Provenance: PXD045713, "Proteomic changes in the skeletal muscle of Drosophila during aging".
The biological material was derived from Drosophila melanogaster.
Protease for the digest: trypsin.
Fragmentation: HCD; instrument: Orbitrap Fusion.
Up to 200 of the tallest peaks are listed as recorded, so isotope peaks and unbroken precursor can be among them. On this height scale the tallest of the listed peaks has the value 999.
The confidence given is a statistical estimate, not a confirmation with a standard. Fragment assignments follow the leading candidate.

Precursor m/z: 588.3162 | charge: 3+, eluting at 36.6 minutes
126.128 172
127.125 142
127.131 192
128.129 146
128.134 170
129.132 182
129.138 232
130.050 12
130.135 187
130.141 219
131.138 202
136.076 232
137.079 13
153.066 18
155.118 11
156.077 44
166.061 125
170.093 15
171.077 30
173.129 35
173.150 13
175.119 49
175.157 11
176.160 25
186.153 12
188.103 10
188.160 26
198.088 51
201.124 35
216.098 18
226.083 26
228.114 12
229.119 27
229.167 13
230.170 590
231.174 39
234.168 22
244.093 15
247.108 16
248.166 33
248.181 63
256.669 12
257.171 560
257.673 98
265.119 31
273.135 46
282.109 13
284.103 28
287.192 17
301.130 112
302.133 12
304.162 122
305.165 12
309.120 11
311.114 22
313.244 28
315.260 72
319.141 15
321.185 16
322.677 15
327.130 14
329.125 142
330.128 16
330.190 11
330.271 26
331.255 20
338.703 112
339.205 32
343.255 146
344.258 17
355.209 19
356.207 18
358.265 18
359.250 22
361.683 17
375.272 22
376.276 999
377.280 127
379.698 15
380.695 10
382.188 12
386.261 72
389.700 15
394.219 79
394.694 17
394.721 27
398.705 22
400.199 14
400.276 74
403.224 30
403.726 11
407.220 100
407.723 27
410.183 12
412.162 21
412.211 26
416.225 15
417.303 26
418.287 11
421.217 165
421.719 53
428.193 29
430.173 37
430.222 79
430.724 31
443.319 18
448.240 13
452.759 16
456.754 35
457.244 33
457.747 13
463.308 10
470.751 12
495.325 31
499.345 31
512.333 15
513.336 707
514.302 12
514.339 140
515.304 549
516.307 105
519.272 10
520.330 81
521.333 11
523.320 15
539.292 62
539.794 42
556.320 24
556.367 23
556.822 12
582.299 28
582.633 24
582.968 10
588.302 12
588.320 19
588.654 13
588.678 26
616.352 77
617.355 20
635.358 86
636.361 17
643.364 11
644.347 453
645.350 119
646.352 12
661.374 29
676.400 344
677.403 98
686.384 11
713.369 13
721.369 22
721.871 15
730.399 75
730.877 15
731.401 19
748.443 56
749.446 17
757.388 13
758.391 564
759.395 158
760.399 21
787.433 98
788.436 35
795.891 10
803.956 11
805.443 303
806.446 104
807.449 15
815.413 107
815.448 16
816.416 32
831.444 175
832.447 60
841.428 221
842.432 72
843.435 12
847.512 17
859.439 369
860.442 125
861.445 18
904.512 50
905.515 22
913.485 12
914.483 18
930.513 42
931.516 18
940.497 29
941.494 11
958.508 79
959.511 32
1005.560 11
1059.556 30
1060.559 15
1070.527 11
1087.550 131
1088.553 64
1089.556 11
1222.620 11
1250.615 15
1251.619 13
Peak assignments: 376.276 y(1), 513.336 y(2), 257.171 y(2)^2, 676.400 y(3), 338.703 y(3)^2, 805.443 y(4), 403.224 y(4)^2, 904.512 y(5), 452.759 y(5)^2, 1005.560 y(6), 343.255 b(1), 400.276 b(2), 515.304 b(3), 644.347 b(4), 758.391 b(5), 859.439 b(6), 958.508 b(7), 1087.550 b(8), 1250.615 b(9), 358.265 y(1)-18, 359.250 y(1)-17, 495.325 y(2)-18, 330.190 y(3)-17^2, 787.433 y(4)-18, 394.219 y(4)-18^2, 841.428 b(6)-18, 940.497 b(7)-18, 1070.527 b(8)-17, 315.260 a(1), 616.352 a(4), 730.399 a(5), 831.444 a(6), 930.513 a(7), 1059.556 a(8), 1222.620 a(9), 588.320 precursor^3, 173.129 internal TV-28, 188.103 internal NT-28, 198.088 internal NT-18, 201.124 internal TV, 216.098 internal NT, 226.083 internal EN-18, 229.119 internal VE, 244.093 internal EN, 273.135 internal YH-28, 301.130 internal YH, 412.162 internal EYH-18, 430.173 internal EYH, 136.076 imm. Y, 230.170 tag ion, 126.128 reporter ion, 127.125 reporter ion, 127.131 reporter ion, 128.129 reporter ion, 128.134 reporter ion, 129.132 reporter ion, 129.138 reporter ion, 130.135 reporter ion, 130.141 reporter ion, 131.138 reporter ion, 137.079 imm. Y 13C, 231.174 tag ion 13C, 257.673 y(2)^2 13C, 302.133 internal YH 13C, 339.205 y(3)^2 13C, 344.258 b(1) 13C, 377.280 y(1) 13C, 394.721 y(4)-18^2 13C, 403.726 y(4)^2 13C, 514.339 y(2) 13C, 516.307 b(3) 13C, 588.654 precursor^3 13C, 617.355 a(4) 13C, 645.350 b(4) 13C, 646.352 b(4) 13C2, 677.403 y(3) 13C, 731.401 a(5) 13C, 759.395 b(5) 13C, 760.399 b(5) 13C2, 788.436 y(4)-18 13C, 806.446 y(4) 13C, 807.449 y(4) 13C2, 832.447 a(6) 13C, 842.432 b(6)-18 13C, 843.435 b(6)-18 13C2, 860.442 b(6) 13C, 861.445 b(6) 13C2, 905.515 y(5) 13C, 931.516 a(7) 13C, 941.494 b(7)-18 13C, 959.511 b(7) 13C, 1060.559 a(8) 13C, 1088.553 b(8) 13C, 1089.556 b(8) 13C2, 1251.619 b(9) 13C
Candidate peptides:
* (+229.16)-IGDENTVEYHK(+229.16) [0.99]
Modified residues: a TMT 6/10/11-plex tag on the N-terminus and a TMT 6/10/11-plex tag on K11 | Monoisotopic mass: 1761.9303 Da | Bonds covered: 10 of 10 | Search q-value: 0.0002 | Protein match: Uncharacterized protein, isoform C (Dmel\CG9784, M9PHS8) | Protein positions: 362-372 | Precursor neutral mass: 1761.927 Da | Residues the ladder does not order: none